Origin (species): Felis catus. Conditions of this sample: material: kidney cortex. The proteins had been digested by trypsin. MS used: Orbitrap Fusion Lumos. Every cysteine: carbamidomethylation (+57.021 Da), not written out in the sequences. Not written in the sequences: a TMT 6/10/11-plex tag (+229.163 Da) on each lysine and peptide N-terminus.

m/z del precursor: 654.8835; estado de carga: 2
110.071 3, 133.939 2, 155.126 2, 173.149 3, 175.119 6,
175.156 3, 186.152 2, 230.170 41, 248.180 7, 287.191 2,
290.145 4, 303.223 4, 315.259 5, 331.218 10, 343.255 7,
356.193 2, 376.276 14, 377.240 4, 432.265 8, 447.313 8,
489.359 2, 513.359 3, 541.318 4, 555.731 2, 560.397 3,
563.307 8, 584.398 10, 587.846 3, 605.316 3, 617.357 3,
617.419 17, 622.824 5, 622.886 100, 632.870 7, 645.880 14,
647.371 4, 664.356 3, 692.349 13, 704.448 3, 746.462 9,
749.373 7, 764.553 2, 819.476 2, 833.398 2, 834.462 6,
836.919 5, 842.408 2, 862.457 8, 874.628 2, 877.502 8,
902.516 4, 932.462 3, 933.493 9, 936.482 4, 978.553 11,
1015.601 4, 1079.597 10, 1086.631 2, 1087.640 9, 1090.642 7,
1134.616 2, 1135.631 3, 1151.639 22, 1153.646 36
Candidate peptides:
* TTMEGLAK: 0.99
Modifications: only the fixed ones
Formula: C51[13C]8H103N11[15N]2O17S
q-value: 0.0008
Protein's organism: Felis catus
Termini: one end was not made by the enzyme
Fragment assignments: 230.170 [intact tag] | 303.223 [a1] | 331.218 [b1] | 376.276 [y1] | 432.265 [b2] | 447.313 [y2] | 560.397 [y3] | 563.307 [b3] | 617.419 [y4] | 645.880 [p-18^2+] | 664.356 [a4] | 692.349 [b4] | 746.462 [y5] | 749.373 [b5] | 834.462 [a6] | 862.457 [b6] | 877.502 [y6] | 933.493 [b7] | 978.553 [y7]